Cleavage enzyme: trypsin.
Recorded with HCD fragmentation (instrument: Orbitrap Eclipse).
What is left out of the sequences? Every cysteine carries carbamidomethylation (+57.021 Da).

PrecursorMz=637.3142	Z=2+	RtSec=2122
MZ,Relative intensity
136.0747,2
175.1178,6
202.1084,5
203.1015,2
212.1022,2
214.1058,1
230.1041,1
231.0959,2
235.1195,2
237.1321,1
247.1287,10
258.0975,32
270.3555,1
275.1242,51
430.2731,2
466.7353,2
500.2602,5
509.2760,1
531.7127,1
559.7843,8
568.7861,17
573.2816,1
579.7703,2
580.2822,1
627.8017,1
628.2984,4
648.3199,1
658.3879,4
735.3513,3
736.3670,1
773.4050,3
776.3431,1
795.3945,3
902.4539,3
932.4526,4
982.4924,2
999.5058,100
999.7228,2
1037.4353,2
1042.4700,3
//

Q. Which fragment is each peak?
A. y1 175.1178; int(HP) 235.1195; a2 247.1287; b2 275.1242; y4 430.2731; y9++ 500.2602; y10-H2O++ 559.7843; y10++ 568.7861; y6 658.3879; y7 773.4050; y8 902.4539; y9-NH3 982.4924; y9 999.5058

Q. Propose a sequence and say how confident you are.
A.
1. HHPEDVEAALR 99%

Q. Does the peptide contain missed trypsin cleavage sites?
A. It has none.

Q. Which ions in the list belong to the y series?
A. y1, y4, y6, y7, y8, y9 and y10.